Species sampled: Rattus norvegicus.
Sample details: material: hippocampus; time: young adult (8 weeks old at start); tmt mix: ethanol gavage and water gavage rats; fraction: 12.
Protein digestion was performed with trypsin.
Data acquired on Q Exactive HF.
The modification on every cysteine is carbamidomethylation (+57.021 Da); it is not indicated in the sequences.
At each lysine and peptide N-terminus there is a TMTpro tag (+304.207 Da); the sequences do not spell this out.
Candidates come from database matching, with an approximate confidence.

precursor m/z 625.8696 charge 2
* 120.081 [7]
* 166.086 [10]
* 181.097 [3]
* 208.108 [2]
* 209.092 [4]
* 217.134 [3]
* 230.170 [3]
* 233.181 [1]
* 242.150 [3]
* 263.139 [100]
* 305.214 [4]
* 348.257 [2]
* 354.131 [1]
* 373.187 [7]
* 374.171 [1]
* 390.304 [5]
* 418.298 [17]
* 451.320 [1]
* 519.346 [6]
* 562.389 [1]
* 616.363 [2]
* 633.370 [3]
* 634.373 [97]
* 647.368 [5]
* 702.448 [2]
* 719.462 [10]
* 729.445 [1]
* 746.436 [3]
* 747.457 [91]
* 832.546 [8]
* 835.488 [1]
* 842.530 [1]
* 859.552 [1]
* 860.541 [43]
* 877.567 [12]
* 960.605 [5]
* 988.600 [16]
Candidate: LTDLLQPF
Reliability: very high, 99%
Modified residues: only the fixed ones
Elemental formula: C53[13C]7H96N10[15N]2O16
Calculated mass: 1249.7243 Da
Precursor error: +0.3 ppm
Intensity explained: 90%
Cleavages seen: 7 of 7
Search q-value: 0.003
Cleavage: one end was not made by the enzyme
Peak assignments: 166.09 -> y1, 263.14 -> y2, 418.30 -> b1, 519.35 -> b2, 634.37 -> b3, 747.46 -> b4, 860.54 -> b5, 988.60 -> b6, 373.19 -> y3-18, 374.17 -> y3-17, 616.36 -> b3-18, 729.45 -> b4-18, 842.53 -> b5-18, 390.30 -> a1, 719.46 -> a4, 832.55 -> a5, 960.61 -> a6, 242.15 -> int. LQ, 120.08 -> imm. F, 305.21 -> intact tag